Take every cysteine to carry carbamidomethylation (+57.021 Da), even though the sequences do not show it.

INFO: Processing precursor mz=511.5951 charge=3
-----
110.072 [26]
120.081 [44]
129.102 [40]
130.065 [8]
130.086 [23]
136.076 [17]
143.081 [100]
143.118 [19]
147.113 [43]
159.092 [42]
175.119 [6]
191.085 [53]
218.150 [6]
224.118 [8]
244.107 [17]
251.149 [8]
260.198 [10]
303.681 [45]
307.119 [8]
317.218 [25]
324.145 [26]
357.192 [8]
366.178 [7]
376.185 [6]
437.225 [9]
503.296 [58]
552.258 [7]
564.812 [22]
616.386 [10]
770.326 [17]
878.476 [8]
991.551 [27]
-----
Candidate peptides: {"SMWHLDFIWGLK": "99%"}
Molecular formula: C75H105N17O16S; Explained intensity: 71%; Cleavages seen: 9 of 11; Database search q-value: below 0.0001; Protein: Cobalamin-independent methionine synthase II family protein (IGS65_001245, A0AAX1K2Z1); Position in protein: 73-84
Peak assignments:
immonium H: 110.072
immonium F: 120.081
y1-H2O: 129.102
y1-NH3: 130.086
y1: 147.113
immonium W: 159.092
a2: 191.085
int WG: 244.107
int HL: 251.149
y2: 260.198
y3: 317.218
int WH: 324.145
int IWG: 357.192
int HLD: 366.178
int LDF: 376.185
int WHL: 437.225
y4: 503.296
int WHLD: 552.258
y9^2: 564.812
y5: 616.386
b6: 770.326
y7: 878.476
y8: 991.551

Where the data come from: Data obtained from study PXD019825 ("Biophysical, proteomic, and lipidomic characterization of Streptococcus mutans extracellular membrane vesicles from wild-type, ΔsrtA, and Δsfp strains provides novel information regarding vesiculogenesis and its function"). The sample was prepared from Streptococcus mutans serotype C. Sample details: material: cytoplasmic membrane; medium: Terleckyj defined medium; genotype: wild type. Proteolysis was carried out with trypsin. What were the spectra measured on? Q Exactive HF.